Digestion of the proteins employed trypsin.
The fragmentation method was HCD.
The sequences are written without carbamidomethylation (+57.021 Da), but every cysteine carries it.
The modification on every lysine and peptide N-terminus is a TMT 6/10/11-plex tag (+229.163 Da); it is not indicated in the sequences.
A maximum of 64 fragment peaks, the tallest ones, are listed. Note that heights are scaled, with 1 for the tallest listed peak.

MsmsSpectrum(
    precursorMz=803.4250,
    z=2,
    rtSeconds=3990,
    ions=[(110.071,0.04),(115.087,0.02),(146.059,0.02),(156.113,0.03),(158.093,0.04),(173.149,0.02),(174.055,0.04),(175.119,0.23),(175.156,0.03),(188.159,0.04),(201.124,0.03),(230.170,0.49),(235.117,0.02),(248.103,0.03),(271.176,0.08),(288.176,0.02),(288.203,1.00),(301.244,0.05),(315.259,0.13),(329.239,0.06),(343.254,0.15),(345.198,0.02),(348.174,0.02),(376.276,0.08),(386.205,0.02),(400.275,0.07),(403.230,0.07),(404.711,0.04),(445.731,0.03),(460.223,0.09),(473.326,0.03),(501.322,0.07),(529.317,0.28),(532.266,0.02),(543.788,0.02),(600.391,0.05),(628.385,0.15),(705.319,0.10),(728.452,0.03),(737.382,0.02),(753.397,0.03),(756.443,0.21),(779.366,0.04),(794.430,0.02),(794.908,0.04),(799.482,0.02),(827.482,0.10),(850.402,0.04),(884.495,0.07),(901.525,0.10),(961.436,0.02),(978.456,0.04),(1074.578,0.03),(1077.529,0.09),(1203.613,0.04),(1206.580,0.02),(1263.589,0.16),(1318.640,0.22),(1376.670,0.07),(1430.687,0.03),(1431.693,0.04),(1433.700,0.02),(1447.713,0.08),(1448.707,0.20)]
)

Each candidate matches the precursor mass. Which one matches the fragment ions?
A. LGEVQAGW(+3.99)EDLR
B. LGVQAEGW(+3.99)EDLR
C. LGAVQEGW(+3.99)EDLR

A

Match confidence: 0.90
Fragment ions:
m/z 158.093: y1-NH3
m/z 175.119: y1
m/z 230.170: whole tag
m/z 248.103: int GW(+3.99)
m/z 271.176: y2-NH3
m/z 288.203: y2
m/z 315.259: a1
m/z 343.254: b1
m/z 386.205: y3-NH3
m/z 400.275: b2
m/z 403.230: y3
m/z 501.322: a3
m/z 529.317: b3
m/z 532.266: y4
m/z 600.391: a4
m/z 628.385: b4
m/z 705.319: y5-NH3
m/z 728.452: a5
m/z 756.443: b5
m/z 779.366: y6
m/z 794.430: precursor-H2O(2+)
m/z 794.908: precursor-NH3(2+)
m/z 799.482: a6
m/z 827.482: b6
m/z 850.402: y7
m/z 884.495: b7
m/z 961.436: y8-NH3
m/z 978.456: y8
m/z 1074.578: b8
m/z 1077.529: y9
m/z 1203.613: b9
m/z 1206.580: y10
m/z 1263.589: y11
m/z 1318.640: b10